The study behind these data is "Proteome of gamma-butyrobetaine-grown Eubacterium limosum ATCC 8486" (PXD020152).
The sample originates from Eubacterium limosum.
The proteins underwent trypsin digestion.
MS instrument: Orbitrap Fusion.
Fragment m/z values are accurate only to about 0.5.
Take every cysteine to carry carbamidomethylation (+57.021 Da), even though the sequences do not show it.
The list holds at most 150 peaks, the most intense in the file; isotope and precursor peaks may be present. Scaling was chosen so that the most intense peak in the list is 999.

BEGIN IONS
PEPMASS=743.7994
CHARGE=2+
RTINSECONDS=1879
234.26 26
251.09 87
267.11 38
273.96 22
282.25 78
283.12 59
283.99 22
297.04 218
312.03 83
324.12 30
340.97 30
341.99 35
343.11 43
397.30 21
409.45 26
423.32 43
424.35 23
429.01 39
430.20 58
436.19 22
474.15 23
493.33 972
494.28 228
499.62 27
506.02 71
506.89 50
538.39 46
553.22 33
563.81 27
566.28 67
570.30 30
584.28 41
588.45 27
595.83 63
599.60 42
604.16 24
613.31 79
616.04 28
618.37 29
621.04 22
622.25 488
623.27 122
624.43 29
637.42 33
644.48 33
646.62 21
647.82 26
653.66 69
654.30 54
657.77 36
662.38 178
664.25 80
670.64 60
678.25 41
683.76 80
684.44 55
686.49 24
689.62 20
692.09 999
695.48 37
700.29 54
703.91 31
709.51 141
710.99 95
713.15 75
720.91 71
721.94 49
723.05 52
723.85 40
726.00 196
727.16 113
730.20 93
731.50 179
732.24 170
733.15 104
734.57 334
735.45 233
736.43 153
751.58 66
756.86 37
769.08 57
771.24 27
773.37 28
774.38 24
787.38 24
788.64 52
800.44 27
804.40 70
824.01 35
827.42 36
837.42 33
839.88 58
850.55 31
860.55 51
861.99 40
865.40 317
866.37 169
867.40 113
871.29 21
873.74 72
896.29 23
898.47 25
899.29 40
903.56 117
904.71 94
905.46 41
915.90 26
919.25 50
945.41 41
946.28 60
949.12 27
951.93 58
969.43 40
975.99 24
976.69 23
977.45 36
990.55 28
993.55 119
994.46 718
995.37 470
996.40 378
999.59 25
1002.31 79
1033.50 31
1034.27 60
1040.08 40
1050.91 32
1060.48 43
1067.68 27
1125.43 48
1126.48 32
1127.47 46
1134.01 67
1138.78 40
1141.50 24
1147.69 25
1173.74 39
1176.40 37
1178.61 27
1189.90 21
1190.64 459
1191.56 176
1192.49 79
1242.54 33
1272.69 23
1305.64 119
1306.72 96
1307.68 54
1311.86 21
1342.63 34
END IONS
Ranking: {"MVMDCVEEPVDY": "very high"}
Mods: only the fixed ones | Precursor error: +1.1 ppm | Intensity explained: 36% | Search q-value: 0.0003 | Protein match: Microcompartment protein EutL (eutL, A0AAC9QXG6) | Taxon: Eubacterium limosum | Neutral mass: 1485.584 Da | Stretches of unproven order: M1-M3, D4-C5, V6-E7, P9-V10
Identified fragments: [(493.33, "y4"), (494.28, "y4 M+1"), (622.25, "y5"), (623.27, "y5 M+1"), (734.57, "parent-H2O(2+)"), (850.55, "y7"), (865.40, "b7"), (866.37, "b7 M+1"), (994.46, "b8"), (995.37, "b8 M+1"), (1125.43, "y9"), (1126.48, "y9 M+1"), (1190.64, "b10"), (1191.56, "b10 M+1"), (1305.64, "b11"), (1306.72, "b11 M+1")]